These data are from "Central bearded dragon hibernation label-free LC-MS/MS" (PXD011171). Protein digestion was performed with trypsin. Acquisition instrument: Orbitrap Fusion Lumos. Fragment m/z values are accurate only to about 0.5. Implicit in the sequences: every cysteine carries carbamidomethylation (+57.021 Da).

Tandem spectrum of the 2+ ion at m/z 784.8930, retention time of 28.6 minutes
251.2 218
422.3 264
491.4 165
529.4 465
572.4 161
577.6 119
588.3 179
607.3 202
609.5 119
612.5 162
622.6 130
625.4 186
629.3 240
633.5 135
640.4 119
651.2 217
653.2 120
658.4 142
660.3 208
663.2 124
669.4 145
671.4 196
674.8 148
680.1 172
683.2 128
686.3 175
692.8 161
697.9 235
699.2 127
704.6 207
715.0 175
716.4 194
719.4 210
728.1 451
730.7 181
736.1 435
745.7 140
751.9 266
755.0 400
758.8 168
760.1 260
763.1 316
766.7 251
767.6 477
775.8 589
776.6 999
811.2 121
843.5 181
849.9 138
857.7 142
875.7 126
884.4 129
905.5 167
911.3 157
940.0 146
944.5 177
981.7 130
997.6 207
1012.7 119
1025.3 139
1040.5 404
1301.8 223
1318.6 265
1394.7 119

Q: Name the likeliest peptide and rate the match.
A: LHTGSESQAEPRTR
Confidence in the match: 0.99
Competing matches: n/a

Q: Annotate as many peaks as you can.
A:
| m/z | ion |
|---|---|
| 251.2 | b2 |
| 529.4 | y4 |
| 607.3 | b6-H2O |
| 609.5 | y11++ |
| 625.4 | b6 |
| 640.4 | y5-H2O |
| 658.4 | y5 |
| 775.8 | p-H2O++ |
| 857.7 | y7 |
| 911.3 | b9 |
| 944.5 | y8 |
| 1040.5 | b10 |
| 1318.6 | y12 |
| 1394.7 | b13 |

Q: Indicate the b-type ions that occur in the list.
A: b2, b6, b9, b10 and b13.

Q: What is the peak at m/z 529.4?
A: At m/z 529.4 the ion is y4, which denotes the last 4 residues (PRTR), charge 1+.

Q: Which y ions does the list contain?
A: y4, y5, y7, y8, y11 and y12.